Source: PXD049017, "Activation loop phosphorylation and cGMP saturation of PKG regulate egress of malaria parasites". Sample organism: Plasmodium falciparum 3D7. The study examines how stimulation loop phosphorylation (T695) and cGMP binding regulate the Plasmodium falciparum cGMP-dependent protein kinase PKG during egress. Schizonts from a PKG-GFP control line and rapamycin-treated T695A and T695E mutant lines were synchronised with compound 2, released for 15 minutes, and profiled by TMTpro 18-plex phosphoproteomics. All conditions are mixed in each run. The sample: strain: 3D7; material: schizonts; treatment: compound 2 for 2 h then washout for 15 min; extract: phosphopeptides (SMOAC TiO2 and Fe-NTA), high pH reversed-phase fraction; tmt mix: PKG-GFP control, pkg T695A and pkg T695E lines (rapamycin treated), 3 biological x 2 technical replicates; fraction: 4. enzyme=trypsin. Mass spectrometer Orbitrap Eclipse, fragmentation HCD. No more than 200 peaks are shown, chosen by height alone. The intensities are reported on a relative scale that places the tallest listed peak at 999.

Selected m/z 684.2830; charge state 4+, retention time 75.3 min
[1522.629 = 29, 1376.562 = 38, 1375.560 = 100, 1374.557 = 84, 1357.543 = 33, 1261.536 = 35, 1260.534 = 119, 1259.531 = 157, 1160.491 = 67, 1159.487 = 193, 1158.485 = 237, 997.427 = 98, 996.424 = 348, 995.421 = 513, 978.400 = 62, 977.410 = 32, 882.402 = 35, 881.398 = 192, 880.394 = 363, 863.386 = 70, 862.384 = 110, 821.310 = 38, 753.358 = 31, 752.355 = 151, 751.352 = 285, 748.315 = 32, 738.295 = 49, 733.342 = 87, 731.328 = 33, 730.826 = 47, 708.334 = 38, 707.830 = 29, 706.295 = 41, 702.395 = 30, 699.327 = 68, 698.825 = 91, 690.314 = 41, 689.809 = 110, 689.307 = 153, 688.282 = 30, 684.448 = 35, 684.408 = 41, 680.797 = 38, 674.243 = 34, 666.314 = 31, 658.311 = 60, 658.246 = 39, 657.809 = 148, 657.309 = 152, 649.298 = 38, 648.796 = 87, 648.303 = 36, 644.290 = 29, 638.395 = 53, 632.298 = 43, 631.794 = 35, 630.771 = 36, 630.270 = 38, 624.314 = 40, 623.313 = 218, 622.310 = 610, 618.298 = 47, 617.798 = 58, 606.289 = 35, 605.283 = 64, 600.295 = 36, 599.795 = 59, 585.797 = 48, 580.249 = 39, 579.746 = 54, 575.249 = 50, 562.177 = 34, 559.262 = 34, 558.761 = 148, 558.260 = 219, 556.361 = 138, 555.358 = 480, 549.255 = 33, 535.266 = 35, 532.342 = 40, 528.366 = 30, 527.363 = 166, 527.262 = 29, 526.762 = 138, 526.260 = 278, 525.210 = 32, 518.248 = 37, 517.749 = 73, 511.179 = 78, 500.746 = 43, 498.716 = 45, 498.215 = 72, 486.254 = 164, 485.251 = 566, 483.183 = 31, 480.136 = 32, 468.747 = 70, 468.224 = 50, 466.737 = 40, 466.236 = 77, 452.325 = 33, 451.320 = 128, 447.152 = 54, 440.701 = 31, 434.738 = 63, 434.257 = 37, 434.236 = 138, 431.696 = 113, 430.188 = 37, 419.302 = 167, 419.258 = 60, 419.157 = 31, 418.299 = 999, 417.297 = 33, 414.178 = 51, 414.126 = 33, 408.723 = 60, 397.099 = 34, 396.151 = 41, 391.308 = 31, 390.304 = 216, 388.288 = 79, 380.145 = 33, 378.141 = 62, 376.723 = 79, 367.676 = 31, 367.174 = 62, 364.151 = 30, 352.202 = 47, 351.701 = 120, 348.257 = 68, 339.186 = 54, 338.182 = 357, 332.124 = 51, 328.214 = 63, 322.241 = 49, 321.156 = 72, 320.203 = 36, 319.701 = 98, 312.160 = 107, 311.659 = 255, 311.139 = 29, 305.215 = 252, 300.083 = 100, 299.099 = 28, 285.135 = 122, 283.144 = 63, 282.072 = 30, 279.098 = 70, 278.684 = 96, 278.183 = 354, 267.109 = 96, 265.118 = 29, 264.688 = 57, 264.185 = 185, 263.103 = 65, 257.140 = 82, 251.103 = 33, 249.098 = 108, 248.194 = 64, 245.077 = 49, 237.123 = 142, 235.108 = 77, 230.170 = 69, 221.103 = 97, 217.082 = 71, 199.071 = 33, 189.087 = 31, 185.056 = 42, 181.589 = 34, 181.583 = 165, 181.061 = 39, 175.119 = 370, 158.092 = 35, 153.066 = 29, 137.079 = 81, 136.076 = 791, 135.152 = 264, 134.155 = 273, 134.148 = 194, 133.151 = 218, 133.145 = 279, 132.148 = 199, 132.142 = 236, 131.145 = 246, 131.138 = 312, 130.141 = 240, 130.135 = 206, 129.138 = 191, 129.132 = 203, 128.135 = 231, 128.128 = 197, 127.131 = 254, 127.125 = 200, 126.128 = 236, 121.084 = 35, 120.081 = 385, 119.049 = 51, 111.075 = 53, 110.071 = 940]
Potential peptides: {"[TMTpro]-LHM[Oxidation]NDS[Phospho]DFDTYDEEHFYR": "99%"}
Elemental formula: C110[13C]7H162N27[15N]2O43PS
Precursor mass error: +0.5 ppm
Intensity explained: 81%
Bond coverage: 15 of 17
Order not shown by the fragments: S6-F8
Labelled peaks: y1 = 175.119, y2 = 338.182, y3 = 485.251, y4 = 622.310, y4²⁺ = 311.659, y5 = 751.352, y6 = 880.394, y6²⁺ = 440.701, y7 = 995.421, y7²⁺ = 498.215, y8 = 1158.485, y8²⁺ = 579.746, y9 = 1259.531, y9²⁺ = 630.270, y10 = 1374.557, b1 = 418.299, b2 = 555.358, b2²⁺ = 278.183, b3 = 702.395, b3²⁺ = 351.701, b4²⁺ = 408.723, b5²⁺ = 466.236, b9²⁺ = 738.295, y1-NH3 = 158.092, y2-NH3 = 321.156, y3-NH3 = 468.224, y4-NH3 = 605.283, y5-H2O = 733.342, y5-H2O²⁺ = 367.174, y6-H2O = 862.384, y6-H2O²⁺ = 431.696, y7-H2O = 977.410, y7-NH3 = 978.400, y10-NH3 = 1357.543, b3-CH4SO = 638.395, b6-H3PO4²⁺ = 500.746, b7-H3PO4²⁺ = 558.260, b8-H3PO4²⁺ = 631.794, b9-H3PO4²⁺ = 689.307, a1 = 390.304, a2 = 527.363, int(DT-CO) = 189.087, int(DT-H2O) = 199.071, int(DT) = 217.082, int(DF-CO) = 235.108, int(TY-CO) = 237.123, int(DE) = 245.077, int(EH-H2O) = 249.098, int(YD-CO) = 251.103, int(HF-CO) = 257.140, int(DF) = 263.103, int(TY) = 265.118, int(EH) = 267.109, int(YD) = 279.098, int(FY-CO) = 283.144, int(HF) = 285.135, int(FY) = 311.139, int(FDT) = 364.151, int(EEH-H2O) = 378.141, int(DTY) = 380.145, int(EEH) = 396.151, int(EHF) = 414.178, int(DEEH) = 511.179, imm(H) = 110.071, imm(F) = 120.081, imm(Y) = 136.076, intact tag = 305.215, reporter ion = 126.128, reporter ion = 127.125, reporter ion = 127.131, reporter ion = 128.128, reporter ion = 128.135, reporter ion = 129.132, reporter ion = 129.138, reporter ion = 130.135, reporter ion = 130.141, reporter ion = 131.138, reporter ion = 131.145, reporter ion = 132.142, reporter ion = 132.148, reporter ion = 133.145, reporter ion = 133.151, reporter ion = 134.148, reporter ion = 134.155, reporter ion = 135.152, imm(H) 13C = 111.075, imm(F) 13C = 121.084, imm(Y) 13C = 137.079, b2²⁺ 13C = 278.684, y4²⁺ 13C = 312.160, y2 13C = 339.186, b3²⁺ 13C = 352.202, y5-H2O²⁺ 13C = 367.676, a1 13C = 391.308, b1 13C = 419.302, b5²⁺ 13C = 466.737, y3 13C = 486.254, y7²⁺ 13C = 498.716, a2 13C = 528.366, b2 13C = 556.361, b7-H3PO4²⁺ 13C = 558.761, b7-H3PO4²⁺ 13C2 = 559.262, y8²⁺ 13C = 580.249, y4-NH3 13C = 606.289, y4 13C = 623.313, y4 13C2 = 624.314, y9²⁺ 13C = 630.771, b8-H3PO4²⁺ 13C = 632.298, b9-H3PO4²⁺ 13C = 689.809, b9-H3PO4²⁺ 13C2 = 690.314, y5 13C = 752.355, y5 13C2 = 753.358, y6-H2O 13C = 863.386, y6 13C = 881.398, y6 13C2 = 882.402, y7 13C = 996.424, y7 13C2 = 997.427, y8 13C = 1159.487, y8 13C2 = 1160.491, y9 13C = 1260.534, y9 13C2 = 1261.536, y10 13C = 1375.560, y10 13C2 = 1376.562